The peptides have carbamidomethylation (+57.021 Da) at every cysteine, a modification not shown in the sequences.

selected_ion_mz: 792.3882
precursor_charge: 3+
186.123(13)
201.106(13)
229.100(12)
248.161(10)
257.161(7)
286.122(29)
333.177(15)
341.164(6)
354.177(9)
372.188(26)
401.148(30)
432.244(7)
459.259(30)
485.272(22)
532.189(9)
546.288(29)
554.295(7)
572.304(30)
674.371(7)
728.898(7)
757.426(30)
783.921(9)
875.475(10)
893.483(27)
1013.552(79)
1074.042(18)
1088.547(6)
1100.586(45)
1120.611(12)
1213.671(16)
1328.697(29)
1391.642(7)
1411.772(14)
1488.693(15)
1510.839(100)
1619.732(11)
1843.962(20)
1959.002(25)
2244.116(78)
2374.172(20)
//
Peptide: MPGMDGFEVYKNIHPISPNTK
Confidence: near certain, 99%
Lower-ranked matches: none in contention
Precursor mass error: -0.9 ppm
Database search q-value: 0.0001
Protein: Putative signal transduction response regulator, receiver domain (NVIE_0132, A0A060HFD6)
Species: Nitrososphaera viennensis
Order taken from the database: G6-E8, Y10-K11, N12-I13, P15-I16, P18-N19, T20-K21
Explained peaks:
- y13, 1510.839
- y20, 2244.116
- y4, 459.259
- internal PGMD, 401.148
- y5, 546.288
- b3, 286.122
- y8, 893.483
- y17, 1959.002
- y16, 1843.962
- y19++, 1074.042
- y12, 1411.772
- a2, 201.106
- b2, 229.100
- y10, 1120.611
- b14, 1619.732
- y2, 248.161
- y8-H2O, 875.475
- b5, 532.189

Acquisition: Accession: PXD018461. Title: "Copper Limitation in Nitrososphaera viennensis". The sample was obtained from Nitrososphaera viennensis EN76. Protein digestion was performed with trypsin. These spectra were measured on Q Exactive Plus. Multiply charged fragments may be listed at their singly charged m/z, since the data were charge-deconvoluted.